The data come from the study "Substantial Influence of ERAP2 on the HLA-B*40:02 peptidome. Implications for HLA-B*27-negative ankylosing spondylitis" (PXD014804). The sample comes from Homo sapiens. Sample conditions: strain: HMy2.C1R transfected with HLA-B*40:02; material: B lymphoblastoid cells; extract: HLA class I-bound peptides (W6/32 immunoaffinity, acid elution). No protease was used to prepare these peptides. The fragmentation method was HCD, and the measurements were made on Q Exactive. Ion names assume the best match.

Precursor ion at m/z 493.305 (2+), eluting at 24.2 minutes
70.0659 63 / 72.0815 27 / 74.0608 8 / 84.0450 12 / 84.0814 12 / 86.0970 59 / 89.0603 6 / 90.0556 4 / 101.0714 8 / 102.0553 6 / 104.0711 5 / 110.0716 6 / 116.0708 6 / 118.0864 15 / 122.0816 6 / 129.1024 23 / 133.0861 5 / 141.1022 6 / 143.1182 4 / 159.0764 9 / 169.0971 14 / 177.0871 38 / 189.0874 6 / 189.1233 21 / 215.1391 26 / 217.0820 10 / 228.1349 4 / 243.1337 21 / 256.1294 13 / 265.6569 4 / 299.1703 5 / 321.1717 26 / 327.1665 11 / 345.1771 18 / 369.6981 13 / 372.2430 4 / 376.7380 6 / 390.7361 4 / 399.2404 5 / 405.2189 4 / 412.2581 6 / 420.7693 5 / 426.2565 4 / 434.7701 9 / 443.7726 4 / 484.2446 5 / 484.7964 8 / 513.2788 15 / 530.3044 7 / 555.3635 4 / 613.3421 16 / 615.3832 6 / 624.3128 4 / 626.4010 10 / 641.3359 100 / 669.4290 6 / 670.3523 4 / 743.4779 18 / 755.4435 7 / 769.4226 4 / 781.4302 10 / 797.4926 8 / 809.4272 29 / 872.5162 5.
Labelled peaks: y1 +V (118.0864); y2 +A (189.1233); y6 (615.3832); y7 +K (743.4779); y7^2 (372.2430); y8 +E (872.5162); b2 +LE (243.1337); b6 (669.4290); b7 +Q (797.4926); b8^2 +A (434.7701); y3-H2O (299.1703); b7-NH3^2 (390.7361); b8-NH3^2 (426.2565); a2 (215.1391); prec-NH3^2 (484.7964); imm V (72.0815); imm E-H2O (84.0450); imm K-NH3 (84.0814); imm L/I (86.0970); imm Q (101.0714); imm E (102.0553)
Assignment: LEKKAVQAV (high)
Mods: none
Theoretical neutral mass: 984.5968 Da
Matched intensity: 34%
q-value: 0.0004
Organism: Homo sapiens
Observed mass: 984.595 Da
Residues whose order the peaks leave open: K4-V6